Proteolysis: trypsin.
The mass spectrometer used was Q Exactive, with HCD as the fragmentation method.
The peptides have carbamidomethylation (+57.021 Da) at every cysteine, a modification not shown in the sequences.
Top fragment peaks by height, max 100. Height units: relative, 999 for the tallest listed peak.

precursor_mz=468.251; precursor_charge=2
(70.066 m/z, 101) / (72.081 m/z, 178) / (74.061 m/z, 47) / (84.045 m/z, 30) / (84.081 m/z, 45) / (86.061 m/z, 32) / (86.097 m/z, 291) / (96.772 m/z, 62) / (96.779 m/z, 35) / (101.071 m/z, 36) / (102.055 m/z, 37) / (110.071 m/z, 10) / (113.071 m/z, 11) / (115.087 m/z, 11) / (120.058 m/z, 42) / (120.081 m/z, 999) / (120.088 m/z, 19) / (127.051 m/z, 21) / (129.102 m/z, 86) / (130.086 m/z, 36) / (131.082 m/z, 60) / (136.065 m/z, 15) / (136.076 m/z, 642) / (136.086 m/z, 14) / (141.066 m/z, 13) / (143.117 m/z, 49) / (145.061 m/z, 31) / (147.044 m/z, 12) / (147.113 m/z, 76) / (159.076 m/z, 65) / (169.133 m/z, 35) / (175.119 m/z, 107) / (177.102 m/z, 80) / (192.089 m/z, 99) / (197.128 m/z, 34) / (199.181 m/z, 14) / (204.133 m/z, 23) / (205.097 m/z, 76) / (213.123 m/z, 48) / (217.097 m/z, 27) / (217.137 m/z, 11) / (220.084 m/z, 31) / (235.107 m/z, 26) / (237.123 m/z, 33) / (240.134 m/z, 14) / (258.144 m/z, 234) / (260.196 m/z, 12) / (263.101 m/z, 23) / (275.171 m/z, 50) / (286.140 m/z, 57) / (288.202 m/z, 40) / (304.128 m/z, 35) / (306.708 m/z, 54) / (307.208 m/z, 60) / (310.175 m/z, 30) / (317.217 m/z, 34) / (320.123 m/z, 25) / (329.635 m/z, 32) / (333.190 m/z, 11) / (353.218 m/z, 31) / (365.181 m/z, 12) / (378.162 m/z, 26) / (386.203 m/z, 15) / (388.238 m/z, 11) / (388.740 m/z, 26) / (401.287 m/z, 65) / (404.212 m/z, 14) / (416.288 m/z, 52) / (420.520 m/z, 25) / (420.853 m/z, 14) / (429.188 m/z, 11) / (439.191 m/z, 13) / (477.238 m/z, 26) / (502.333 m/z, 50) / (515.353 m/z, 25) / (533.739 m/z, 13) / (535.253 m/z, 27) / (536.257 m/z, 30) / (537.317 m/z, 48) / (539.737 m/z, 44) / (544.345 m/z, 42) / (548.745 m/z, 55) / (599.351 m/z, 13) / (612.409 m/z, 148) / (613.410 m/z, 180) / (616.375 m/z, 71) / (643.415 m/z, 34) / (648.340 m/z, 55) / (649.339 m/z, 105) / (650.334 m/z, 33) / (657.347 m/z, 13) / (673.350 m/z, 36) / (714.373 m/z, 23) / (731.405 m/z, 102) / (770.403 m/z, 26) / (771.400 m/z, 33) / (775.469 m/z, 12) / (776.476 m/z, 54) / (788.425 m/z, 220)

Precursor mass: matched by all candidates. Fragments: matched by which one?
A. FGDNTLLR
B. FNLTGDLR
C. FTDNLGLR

(A)
b and y ions matched: 9 for A, 3 for B and 3 for C.

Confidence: 99%
Annotation: 74.061 is imm. T, 86.097 is imm. L/I, 120.081 is imm. F, 175.119 is y1, 177.102 is a2, 205.097 is b2, 288.202 is y2, 320.123 is b3, 386.203 is y7-17^2, 401.287 is y3, 502.333 is y4, 599.351 is y5-17, 616.375 is y5, 714.373 is y6-17, 731.405 is y6, 770.403 is y7-18, 771.400 is y7-17, 788.425 is y7